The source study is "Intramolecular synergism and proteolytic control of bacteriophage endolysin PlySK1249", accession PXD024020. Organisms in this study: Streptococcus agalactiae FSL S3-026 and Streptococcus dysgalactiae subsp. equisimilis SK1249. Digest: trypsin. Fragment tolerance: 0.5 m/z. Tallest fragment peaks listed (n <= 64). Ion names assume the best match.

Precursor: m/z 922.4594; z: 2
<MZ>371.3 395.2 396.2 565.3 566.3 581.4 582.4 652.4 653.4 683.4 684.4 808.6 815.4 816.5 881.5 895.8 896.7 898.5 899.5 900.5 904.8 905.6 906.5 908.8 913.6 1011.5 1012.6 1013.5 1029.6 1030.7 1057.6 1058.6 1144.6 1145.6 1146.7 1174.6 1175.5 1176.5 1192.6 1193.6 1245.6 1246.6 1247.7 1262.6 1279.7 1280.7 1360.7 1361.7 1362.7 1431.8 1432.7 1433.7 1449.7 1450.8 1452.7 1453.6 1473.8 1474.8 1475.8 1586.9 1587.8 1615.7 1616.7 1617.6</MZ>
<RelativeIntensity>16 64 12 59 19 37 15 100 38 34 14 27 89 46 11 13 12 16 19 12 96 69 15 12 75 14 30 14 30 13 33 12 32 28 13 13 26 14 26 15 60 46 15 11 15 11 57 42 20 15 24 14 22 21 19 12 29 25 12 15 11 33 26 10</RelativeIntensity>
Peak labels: 371.3 = b3, 395.2 = y3, 396.2 = y3 isotope, 565.3 = y5, 566.3 = y5 isotope, 581.4 = b5-H2O, 652.4 = y6, 653.4 = y6 isotope, 683.4 = b6-NH3, 684.4 = b6-NH3 isotope, 815.4 = y7, 816.5 = y7 isotope, 898.5 = b8-H2O, 913.6 = precursor-H2O++, 1011.5 = b9-H2O, 1012.6 = b9-NH3, 1013.5 = b9-NH3 isotope, 1029.6 = b9, 1030.7 = b9 isotope, 1057.6 = y9, 1058.6 = y9 isotope, 1144.6 = y10, 1145.6 = y10 isotope, 1174.6 = b10-H2O, 1175.5 = b10-NH3, 1176.5 = b10-NH3 isotope, 1192.6 = b10, 1193.6 = b10 isotope, 1245.6 = y11, 1246.6 = y11 isotope, 1262.6 = b11-NH3, 1279.7 = b11, 1280.7 = b11 isotope, 1360.7 = y12, 1361.7 = y12 isotope, 1431.8 = b13-H2O, 1432.7 = b13-NH3, 1433.7 = b13-NH3 isotope, 1449.7 = b13, 1450.8 = b13 isotope, 1473.8 = y13, 1474.8 = y13 isotope, 1586.9 = y14, 1587.8 = y14 isotope
Shortlist:
#1 QEIIDTSELYSGIYGR (prob. 99%)
Modified residues: none
Explained intensity: 74%
Bonds covered: 10 of 15
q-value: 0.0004